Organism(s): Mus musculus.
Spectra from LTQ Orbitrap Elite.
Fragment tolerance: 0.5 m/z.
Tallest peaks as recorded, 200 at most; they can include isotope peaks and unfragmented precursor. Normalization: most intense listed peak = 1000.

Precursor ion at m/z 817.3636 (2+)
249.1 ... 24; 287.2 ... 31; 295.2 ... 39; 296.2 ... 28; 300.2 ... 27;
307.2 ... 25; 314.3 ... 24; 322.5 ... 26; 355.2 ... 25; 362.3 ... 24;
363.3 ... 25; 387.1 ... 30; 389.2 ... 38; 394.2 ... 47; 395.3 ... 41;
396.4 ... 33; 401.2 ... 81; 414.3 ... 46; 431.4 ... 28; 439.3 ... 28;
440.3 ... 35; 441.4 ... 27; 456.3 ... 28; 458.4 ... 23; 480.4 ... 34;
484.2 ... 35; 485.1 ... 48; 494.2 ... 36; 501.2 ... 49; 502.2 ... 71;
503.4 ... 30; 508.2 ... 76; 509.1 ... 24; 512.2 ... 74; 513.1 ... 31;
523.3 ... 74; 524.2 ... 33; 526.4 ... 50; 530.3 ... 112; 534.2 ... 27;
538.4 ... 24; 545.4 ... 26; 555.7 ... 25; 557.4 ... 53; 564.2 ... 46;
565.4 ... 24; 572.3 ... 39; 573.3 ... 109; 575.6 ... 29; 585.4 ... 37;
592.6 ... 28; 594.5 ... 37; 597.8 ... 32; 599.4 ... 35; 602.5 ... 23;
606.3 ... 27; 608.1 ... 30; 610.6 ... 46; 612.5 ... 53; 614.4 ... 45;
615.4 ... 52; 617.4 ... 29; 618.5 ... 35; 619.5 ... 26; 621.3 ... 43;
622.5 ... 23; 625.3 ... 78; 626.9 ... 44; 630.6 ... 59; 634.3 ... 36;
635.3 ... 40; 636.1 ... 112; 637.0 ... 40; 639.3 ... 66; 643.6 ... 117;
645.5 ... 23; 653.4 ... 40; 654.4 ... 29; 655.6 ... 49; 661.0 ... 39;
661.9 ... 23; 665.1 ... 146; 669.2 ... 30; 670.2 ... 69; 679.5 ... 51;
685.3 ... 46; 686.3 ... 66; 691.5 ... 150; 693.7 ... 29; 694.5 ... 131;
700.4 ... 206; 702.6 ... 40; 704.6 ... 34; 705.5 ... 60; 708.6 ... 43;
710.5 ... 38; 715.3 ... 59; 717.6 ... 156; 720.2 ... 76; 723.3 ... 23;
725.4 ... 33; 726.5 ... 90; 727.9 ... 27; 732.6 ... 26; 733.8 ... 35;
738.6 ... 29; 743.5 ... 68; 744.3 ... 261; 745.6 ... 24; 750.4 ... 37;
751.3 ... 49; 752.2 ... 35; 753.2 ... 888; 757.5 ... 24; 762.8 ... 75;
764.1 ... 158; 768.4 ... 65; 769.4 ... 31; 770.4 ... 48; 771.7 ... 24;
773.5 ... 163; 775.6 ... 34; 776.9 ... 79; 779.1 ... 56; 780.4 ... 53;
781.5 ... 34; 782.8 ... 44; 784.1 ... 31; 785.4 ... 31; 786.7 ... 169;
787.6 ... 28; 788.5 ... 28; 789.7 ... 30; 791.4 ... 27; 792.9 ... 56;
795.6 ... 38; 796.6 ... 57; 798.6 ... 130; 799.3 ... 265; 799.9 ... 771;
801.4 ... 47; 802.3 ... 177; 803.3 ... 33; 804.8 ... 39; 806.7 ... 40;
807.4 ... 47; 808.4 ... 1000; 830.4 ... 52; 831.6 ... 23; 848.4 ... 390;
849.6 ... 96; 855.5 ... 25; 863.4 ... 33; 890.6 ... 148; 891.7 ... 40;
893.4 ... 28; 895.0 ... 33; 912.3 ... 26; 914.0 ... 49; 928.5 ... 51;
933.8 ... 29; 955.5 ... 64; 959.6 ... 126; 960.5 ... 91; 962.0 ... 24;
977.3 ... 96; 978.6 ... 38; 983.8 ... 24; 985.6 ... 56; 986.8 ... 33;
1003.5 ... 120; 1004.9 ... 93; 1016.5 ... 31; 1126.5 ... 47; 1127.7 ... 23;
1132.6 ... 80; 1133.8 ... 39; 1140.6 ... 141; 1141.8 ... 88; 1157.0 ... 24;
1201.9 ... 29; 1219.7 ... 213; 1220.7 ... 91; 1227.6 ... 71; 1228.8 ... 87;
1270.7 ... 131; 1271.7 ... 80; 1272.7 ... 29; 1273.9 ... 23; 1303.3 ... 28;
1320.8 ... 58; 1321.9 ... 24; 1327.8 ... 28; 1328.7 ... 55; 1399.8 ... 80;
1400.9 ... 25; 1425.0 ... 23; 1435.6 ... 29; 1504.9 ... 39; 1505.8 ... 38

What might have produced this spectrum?
SFATSYEPKDNSC(cam)K
Certainty: 0.99
Runners-up: -

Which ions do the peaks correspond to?
307.2 y2, 389.2 b4-H2O, 394.2 y3, 665.1 y11 2+, 691.5 y12-H2O 2+, 700.4 y12 2+, 768.4 b7-H2O, 769.4 b7-H2O M+1, 808.4 precursor-H2O 2+, 848.4 y7, 849.6 y7 M+1, 977.3 y8, 1126.5 b10, 1127.7 b10 M+1, 1140.6 y9, 1141.8 y9 M+1, 1227.6 y10, 1328.7 y11, 1399.8 y12, 1400.9 y12 M+1

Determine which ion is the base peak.
m/z 808.4, ion precursor-H2O 2+, the whole peptide after loss of water.

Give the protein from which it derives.
Neutral amino acid transporter B(0) (Slc1a5, P51912), residues 204 to 217.